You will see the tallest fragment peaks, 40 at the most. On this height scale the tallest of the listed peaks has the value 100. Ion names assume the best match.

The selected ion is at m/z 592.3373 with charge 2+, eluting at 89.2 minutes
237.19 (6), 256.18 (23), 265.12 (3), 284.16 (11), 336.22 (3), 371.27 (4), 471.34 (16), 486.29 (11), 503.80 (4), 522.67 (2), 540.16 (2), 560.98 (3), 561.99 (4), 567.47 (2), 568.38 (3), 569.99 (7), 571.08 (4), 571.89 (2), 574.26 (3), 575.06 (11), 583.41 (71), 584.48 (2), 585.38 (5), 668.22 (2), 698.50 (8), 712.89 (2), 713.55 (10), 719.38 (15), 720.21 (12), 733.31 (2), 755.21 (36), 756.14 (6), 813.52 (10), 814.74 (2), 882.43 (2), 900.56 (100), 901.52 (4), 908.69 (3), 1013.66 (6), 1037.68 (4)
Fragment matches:
471.34 y4
585.38 y5 +N
698.50 y6 +L
813.52 y7 +D
900.56 y8 +S
1013.66 y9 +L
284.16 b2 +(+57.02)-IL
371.27 b3 +S
486.29 b4 +D
713.55 b6 +LN
1037.68 b9 +PNI
568.38 y5-17
256.18 a2
583.41 precursor-18(2+)
901.52 y8 M+1
Candidate sequences:
  (+57.02)-ILSDLNPNIK, fairly high
Formula: C52H90N14O17; Monoisotopic mass: 1182.6608 Da; Matched intensity: 67%; Cleavages seen: 7 of 9; Precursor neutral mass: 1182.660 Da; Residues whose order the peaks leave open: P7-I9

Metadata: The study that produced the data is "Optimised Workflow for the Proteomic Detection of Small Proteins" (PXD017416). The sample originates from Bacillus subtilis subsp. subtilis str. 168. Proteins were digested with trypsin. For these spectra the fragmentation method was CID. Expect fragment mass errors of up to 0.5 m/z.